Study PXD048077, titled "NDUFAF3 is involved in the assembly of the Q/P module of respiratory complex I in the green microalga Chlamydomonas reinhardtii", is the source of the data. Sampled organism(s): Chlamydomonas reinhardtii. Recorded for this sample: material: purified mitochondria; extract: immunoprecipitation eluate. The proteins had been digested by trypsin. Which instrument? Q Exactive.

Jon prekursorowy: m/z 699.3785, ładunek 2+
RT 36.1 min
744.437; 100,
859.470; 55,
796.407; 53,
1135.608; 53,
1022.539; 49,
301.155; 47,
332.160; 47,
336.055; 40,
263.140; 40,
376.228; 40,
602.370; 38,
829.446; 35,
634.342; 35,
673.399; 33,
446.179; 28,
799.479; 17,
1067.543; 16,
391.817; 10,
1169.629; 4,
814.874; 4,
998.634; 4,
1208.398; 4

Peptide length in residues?
Number of residues: 13.

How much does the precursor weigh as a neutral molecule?
The expression (m/z − 1.00728) × 2 evaluates to 1396.742 Da.

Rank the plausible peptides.
VYLYDAASGAVLR (prob. 99%)

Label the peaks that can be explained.
y6 602.370
y7 673.399
y8 744.437
y9 859.470
y10 1022.539
y11 1135.608
b2 263.140
b3 376.228
b7 796.407

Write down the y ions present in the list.
y6, y7, y8, y9, y10 and y11.

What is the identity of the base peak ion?
m/z 744.437 is assigned as y8, that is, the last 8 residues (AASGAVLR), charge 1+.

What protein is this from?
Uncharacterized protein (CHLRE_10g425050v5, A0A2K3D9G3), residues 987 to 999.